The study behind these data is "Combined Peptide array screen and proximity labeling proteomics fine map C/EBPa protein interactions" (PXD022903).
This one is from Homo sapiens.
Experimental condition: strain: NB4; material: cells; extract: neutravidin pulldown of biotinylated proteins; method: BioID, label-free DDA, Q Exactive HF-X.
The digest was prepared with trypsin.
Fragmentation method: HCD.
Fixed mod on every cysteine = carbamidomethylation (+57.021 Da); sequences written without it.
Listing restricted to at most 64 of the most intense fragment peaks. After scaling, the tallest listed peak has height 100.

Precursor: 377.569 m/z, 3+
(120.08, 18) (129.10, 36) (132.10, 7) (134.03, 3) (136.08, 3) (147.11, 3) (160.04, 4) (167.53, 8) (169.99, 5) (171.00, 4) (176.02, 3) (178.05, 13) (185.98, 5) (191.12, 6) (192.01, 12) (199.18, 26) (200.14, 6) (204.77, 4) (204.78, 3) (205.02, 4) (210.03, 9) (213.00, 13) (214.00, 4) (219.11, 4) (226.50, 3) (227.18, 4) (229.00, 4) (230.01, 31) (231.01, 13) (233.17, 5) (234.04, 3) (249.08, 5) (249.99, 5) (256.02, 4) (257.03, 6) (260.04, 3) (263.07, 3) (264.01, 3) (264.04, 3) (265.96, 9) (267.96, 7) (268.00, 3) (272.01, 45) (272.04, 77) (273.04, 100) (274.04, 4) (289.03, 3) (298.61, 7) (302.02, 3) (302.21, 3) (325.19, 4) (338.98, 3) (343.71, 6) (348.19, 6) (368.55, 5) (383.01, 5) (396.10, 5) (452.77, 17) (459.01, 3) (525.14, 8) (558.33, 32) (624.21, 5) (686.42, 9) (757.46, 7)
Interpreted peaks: 120.08 = imm F | 129.10 = y(1)-18 | 147.11 = y(1) | 199.18 = a(2) | 227.18 = b(2) | 343.71 = y(6)(2+) | 348.19 = y(3) | 452.77 = y(8)(2+) | 558.33 = y(5) | 686.42 = y(6) | 757.46 = y(7)
Top candidate: LIFAKPINSK (99%)
Mods: none
Molecular formula: C54H91N13O13
Intensity explained: 24%
Species: Homo sapiens
Precursor neutral mass: 1129.685 Da
Residues the ladder does not order: P6-I7, N8-S9